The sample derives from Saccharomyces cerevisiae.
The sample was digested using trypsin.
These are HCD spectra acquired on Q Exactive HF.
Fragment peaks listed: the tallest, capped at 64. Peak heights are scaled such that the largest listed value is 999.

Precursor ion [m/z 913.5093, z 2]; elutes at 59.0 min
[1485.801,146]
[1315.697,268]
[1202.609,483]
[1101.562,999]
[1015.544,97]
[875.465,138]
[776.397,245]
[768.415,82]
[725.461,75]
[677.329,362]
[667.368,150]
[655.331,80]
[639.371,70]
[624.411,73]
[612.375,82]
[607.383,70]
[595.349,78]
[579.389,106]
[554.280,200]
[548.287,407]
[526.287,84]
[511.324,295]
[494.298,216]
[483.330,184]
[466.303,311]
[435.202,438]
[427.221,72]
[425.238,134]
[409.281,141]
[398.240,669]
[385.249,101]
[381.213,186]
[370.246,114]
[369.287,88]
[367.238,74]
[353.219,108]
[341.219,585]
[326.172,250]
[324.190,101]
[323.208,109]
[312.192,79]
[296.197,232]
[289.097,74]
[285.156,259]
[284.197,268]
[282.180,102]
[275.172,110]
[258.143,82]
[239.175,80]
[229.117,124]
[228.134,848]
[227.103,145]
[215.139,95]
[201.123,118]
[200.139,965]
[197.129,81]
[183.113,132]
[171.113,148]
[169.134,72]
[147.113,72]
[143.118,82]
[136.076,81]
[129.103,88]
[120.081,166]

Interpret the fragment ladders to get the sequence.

The uncharged mass of the precursor at m/z 913.5093 (2+) is 1825.004 Da.

y ions in order from the C-terminus, measured from water plus a proton (19.018):
y1 147.113: +128.095 = K
y2 275.172: +128.059 = Q
y3 435.202: +160.030 = C(+57.02)
y4 548.287: +113.085 = L/I
y5 677.329: +129.042 = E
y6 776.397: +99.068 = V
y7 875.465: +99.068 = V
y9 1101.562: +226.097 = a mass that would fit E + P
y10 1202.609: +101.047 = T
y11 1315.697: +113.088 = L/I
y13 1485.801: +170.104 = a mass that would fit A + V, or G + L/I
From the last y ion to the whole peptide (MH+): 340.21 = a gap, left open

b fragments, read from the N-terminus, starting with one proton (1.007):
b2 228.134: +227.127 = a mass that would fit A + R, or L/I + N, or Q + V
b3 341.219: +113.085 = L/I
b4 398.240: +57.021 = G
b5 511.324: +113.084 = L/I
b6 624.411: +113.087 = L/I
b7 725.461: +101.050 = T

The steps fix <227.127>LGLLT<226.097>VVELC(cam)QK, where a mass stands for residues that they leave open. I and L are not distinguished.

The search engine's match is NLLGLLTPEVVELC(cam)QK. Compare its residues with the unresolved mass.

Gap 227.127 -> NL (227.127)
Gap 226.097 -> PE (226.095)
The peptide's calculated mass is 1825.002 Da.

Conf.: secure, 99%
Assignments:
y1-H2O	129.103
int. LG-CO	143.118
y1	147.113
int. LG	171.113
int. LT-H2O	197.129
a2	200.139
int. EV-CO	201.123
int. LT	215.139
int. PE	227.103
b2	228.134
int. EV	229.117
y2-NH3	258.143
y2	275.172
int. LLG	284.197
int. C(cam)Q	289.097
int. LTP	312.192
b3-H2O	323.208
b3-NH3	324.190
int. PEV	326.172
b3	341.219
a4	370.246
b4-NH3	381.213
b4	398.240
int. PEVV	425.238
int. TPEV	427.221
y3	435.202
a5	483.330
b5-NH3	494.298
b5	511.324
y4	548.287
int. PEVVE	554.280
b6-NH3	607.383
b6	624.411
int. PEVVEL	667.368
y5	677.329
b7	725.461
y6	776.397
y7	875.465
y9	1101.562
y10	1202.609
y11	1315.697
y13	1485.801